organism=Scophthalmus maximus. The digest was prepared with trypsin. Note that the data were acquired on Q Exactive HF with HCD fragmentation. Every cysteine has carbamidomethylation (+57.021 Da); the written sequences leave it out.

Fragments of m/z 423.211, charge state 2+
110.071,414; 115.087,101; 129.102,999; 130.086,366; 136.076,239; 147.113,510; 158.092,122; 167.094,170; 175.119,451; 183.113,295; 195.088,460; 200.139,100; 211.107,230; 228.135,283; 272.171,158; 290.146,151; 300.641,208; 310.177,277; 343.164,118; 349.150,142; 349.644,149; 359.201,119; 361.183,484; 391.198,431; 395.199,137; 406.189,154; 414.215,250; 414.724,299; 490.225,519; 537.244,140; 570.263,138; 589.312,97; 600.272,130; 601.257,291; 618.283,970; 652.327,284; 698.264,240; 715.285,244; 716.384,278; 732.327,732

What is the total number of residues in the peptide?
7 residues in total.

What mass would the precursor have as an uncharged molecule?
The value is 844.407 Da, the product of (m/z − 1.00728) and 2.

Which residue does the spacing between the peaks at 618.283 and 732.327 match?
Here the gap is 114.044, a match for asparagine (N) with its residue mass of 114.043.

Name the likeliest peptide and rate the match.
1. LNQEADR - 99%

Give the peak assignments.
158.09 [y1-NH3], 175.12 [y1], 200.14 [a2], 211.11 [b2-NH3], 228.14 [b2], 290.15 [y2], 300.64 [y5-H2O++], 361.18 [y3], 490.23 [y4], 600.27 [y5-H2O], 601.26 [y5-NH3], 618.28 [y5], 732.33 [y6]